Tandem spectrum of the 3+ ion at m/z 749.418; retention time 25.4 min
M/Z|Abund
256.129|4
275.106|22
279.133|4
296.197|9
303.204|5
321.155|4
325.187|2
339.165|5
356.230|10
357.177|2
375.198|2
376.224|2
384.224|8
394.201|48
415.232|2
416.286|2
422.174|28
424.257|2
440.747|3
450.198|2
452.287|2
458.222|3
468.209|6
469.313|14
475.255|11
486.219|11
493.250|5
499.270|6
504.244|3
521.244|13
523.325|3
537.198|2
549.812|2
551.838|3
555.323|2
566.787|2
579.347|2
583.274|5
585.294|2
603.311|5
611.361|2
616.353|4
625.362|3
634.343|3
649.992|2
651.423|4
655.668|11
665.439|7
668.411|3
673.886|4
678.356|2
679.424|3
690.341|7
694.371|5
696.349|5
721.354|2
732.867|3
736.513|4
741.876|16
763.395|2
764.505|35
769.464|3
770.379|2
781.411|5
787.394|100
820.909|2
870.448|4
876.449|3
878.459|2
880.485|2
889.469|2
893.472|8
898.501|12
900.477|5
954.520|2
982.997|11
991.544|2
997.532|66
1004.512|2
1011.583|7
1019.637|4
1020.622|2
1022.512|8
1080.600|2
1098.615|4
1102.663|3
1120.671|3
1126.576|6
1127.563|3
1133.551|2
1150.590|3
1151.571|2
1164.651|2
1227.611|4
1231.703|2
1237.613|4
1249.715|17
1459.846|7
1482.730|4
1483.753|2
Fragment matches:
256.129 internal-PGT
296.197 b3-NH3
325.187 internal-AGVP
356.230 internal-KAGV
357.177 internal-PGTT
375.198 y3
394.201 y7++
452.287 b5-NH3
469.313 b5
486.219 internal-PGTTE
499.270 y9++
504.244 y4
551.838 b12-H2O++
583.274 internal-PGTTEP
585.294 y5-H2O
603.311 y5
616.353 b13-H2O++
625.362 b13++
665.439 b7
673.886 b14++
690.341 y6
732.867 y14-H2O++
736.513 a8
741.876 y14++
764.505 b8
787.394 y7
889.469 y17++
900.477 y8
997.532 y9
1102.663 b12-H2O
1120.671 b12
1126.576 y10
1227.611 y11
1231.703 b13-H2O
1249.715 b13
1459.846 b15
1482.730 y14
Best candidate: IKAGVPVVPGTTEPIPSVEEAR (secure)
Elemental formula: C100H168N26O32; Backbone bonds with an ion: 12 of 21; Protein: Propionyl-CoA carboxylase, alpha subunit (pccA, Q1DDA2); Residues: 126-147

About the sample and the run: Sample species: Myxococcus xanthus DK 1622. Proteolysis: trypsin. The instrument was Orbitrap Exploris 480, and the fragmentation method was HCD.